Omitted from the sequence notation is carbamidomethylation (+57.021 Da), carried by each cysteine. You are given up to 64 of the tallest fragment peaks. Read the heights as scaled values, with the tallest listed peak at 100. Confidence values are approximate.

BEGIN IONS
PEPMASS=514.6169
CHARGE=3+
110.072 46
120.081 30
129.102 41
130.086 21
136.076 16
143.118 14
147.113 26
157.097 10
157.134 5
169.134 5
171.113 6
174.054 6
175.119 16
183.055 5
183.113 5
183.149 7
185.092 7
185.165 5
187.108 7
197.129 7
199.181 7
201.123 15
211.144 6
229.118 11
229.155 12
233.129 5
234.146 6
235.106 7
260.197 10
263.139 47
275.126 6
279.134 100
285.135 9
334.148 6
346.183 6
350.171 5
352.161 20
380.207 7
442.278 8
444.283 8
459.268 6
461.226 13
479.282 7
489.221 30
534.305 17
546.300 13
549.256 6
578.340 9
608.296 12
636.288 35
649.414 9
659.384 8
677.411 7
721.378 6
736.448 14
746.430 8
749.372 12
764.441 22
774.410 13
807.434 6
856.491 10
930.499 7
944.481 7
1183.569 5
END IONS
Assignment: KDLLQHDFEGVLK [90%]
PTMs: none | Elemental formula: C70H112N18O21 | Intensity explained: 22%
Fragment matches: 110.072 -> Imm-H | 129.102 -> y1-H2O | 120.081 -> Imm-F | 147.113 -> y1 | 130.086 -> y1-NH3 | 260.197 -> y2 | 944.481 -> y8 | 807.434 -> y7 | 1183.569 -> b10

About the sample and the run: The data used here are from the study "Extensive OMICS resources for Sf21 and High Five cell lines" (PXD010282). The study's record names Spodoptera frugiperda and Trichoplusia ni. The sample: strain: Sf21; material: cells; extract: tryptic peptides, high pH reversed-phase prefractionated; method: MaxQuant Andromeda peak list, HCD FTMS. Enzyme used for proteolysis: trypsin. Peaks come from MaxQuant's processed lists, in which most multiply charged fragments are given as 1+.